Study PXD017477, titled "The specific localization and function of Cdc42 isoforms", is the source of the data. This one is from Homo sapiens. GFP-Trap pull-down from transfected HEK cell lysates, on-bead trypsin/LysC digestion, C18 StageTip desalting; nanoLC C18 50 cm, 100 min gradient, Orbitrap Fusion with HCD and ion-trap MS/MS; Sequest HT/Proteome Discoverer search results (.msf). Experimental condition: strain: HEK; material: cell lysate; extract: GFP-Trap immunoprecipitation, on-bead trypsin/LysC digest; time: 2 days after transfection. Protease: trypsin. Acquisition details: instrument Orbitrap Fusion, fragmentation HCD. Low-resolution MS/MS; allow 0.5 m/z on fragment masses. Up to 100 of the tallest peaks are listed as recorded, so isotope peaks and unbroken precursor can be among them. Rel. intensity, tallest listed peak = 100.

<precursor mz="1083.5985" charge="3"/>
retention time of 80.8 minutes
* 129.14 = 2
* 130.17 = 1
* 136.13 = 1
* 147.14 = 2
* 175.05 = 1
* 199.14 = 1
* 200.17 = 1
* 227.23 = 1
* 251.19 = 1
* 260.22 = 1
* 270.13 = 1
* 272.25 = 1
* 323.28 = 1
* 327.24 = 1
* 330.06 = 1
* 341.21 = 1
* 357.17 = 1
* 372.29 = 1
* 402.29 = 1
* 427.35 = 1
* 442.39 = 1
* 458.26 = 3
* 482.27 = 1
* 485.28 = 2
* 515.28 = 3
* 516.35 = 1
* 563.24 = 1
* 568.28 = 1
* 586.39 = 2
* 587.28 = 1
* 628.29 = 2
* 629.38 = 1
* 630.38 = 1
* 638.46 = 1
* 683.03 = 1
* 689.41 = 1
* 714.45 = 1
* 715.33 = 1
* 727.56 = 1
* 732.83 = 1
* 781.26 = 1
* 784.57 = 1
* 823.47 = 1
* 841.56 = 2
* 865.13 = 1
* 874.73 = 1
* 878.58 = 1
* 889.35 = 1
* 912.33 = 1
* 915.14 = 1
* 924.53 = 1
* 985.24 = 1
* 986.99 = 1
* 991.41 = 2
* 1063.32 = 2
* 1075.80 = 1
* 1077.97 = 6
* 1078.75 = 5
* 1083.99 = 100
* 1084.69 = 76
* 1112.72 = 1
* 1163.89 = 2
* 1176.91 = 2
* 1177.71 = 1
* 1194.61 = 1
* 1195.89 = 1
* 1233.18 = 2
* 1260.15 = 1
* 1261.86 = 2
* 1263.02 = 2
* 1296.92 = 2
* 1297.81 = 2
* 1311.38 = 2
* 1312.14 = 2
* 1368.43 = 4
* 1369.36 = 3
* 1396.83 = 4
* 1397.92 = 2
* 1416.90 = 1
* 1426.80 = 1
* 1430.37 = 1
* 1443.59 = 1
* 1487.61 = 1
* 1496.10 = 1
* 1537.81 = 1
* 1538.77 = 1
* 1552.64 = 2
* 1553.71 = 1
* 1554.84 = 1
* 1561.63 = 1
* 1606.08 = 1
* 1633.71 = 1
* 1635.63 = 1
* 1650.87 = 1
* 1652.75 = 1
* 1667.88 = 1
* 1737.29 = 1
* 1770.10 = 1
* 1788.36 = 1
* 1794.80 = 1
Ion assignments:
prec-H2O(3+) 1077.97
y5 515.28
y4 458.26
b22(2+) 1261.86
b23(2+) 1311.38
b20(2+) 1176.91
b21(2+) 1233.18
b22(3+) 841.56
y1-H2O 129.14
y6 628.29
y1 147.14
a2 199.14
b2 227.23
b23(3+) 874.73
b8 924.53
y5 13C 516.35
b24(3+) 912.33
y2 260.22
y8 784.57
b6(2+) 341.21
y7 727.56
Leading candidate: ILLANRNEVFHREIISEMGELGVLGPTIK
Assignment confidence: 0.90
Molecular formula: C145H242N40O42S
Precursor error: -0.4 ppm
Intensity explained: 13%
Backbone bonds with an ion: 11 of 28
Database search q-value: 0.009
Source protein: Glutaryl-CoA dehydrogenase, mitochondrial (GCDH, Q92947)
Location: 83-111
Species: Homo sapiens
Order not fixed by the main ion series: L3-R6, N7-E8, V9-E20, P26-T27